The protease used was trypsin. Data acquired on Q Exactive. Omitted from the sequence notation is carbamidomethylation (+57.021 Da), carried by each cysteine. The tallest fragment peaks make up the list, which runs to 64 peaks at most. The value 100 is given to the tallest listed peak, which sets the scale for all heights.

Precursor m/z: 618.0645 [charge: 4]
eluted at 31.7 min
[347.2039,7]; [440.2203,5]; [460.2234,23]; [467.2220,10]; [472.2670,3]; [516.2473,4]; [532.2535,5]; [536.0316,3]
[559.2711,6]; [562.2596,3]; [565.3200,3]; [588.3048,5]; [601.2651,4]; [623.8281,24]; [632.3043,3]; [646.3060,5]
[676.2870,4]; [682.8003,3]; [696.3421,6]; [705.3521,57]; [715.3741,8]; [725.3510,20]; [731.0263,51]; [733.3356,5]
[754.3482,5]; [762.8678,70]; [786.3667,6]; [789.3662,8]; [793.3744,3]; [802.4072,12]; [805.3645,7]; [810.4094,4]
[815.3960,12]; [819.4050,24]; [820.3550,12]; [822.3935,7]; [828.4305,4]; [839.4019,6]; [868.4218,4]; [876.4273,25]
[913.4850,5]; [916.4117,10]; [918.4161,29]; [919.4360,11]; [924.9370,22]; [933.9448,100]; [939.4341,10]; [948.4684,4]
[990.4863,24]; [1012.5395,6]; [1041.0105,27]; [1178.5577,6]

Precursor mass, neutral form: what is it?
2468.229 Da, which is the difference m/z − 1.00728 multiplied by 4.

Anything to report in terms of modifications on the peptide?
No, none.

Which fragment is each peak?
mz,ion
559.2711,y5
646.3060,y6
733.3356,y7
948.4684,y9
588.3048,y11++
623.8281,y12++
705.3521,y13++
762.8678,y14++
819.4050,y15++
876.4273,y16++
933.9448,y17++
990.4863,y18++
1041.0105,y19++
1178.5577,y21++
696.3421,y13-H2O++
754.3482,y14-NH3++
810.4094,y15-H2O++
924.9370,y17-H2O++
815.3960,b7-NH3

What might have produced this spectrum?
LFQTIDNLDYAARSKSSPDAEK - 99%

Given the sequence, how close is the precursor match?
Compared with the calculated m/z (618.0619), the error amounts to +4.3 ppm.